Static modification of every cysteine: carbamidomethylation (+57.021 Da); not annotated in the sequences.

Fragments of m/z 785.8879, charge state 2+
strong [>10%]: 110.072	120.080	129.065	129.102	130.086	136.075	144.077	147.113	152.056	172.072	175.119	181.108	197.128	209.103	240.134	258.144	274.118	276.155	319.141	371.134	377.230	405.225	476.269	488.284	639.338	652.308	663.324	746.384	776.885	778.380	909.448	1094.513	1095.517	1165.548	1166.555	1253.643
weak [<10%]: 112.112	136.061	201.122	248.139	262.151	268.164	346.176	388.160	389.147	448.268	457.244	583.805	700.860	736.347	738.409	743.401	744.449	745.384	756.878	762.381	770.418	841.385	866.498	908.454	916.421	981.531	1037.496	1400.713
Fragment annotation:
147.113: y1+ +K
276.155: y2+ +E
476.269: y4+ +TV
639.338: y5+ +Y
738.409: y6+ +V
866.498: y7+ +K
981.531: y8+ +D
583.805: y10++ +AN
1253.643: y11+ +S
1400.713: y12+ +F
700.860: y12++
1095.517: b9+
129.102: y1-H2O+
130.086: y1-NH3+
258.144: y2-H2O+
776.885: p-H2O++
457.244: int NDKV
120.080: F immonium
136.075: Y immonium
What it could be:
1. [+42.0106]-QFSANDKVYTVEK	99%
Modified residues: acetylation on the N-terminus
Chemical formula: C70H107N17O24
Calculated monoisotopic mass: 1569.7675 Da
Intensity explained: 34%
Bonds covered: 10 of 12
Protein match: Phosphoglucomutase-1 (PGM1, P36871)
Precursor neutral mass: 1569.761 Da
Residues the ladder does not order: A4-N5, T10-V11

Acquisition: The sample analysed here came from Homo sapiens. Sample details: material: lung tissue; clinical group: adjacent non-tumor lung; method: label-free LC-MS/MS, Q Exactive, basic reversed-phase fractionation; fraction: bRPLC fraction 05. The sample was digested using trypsin. How were the ions fragmented? By HCD.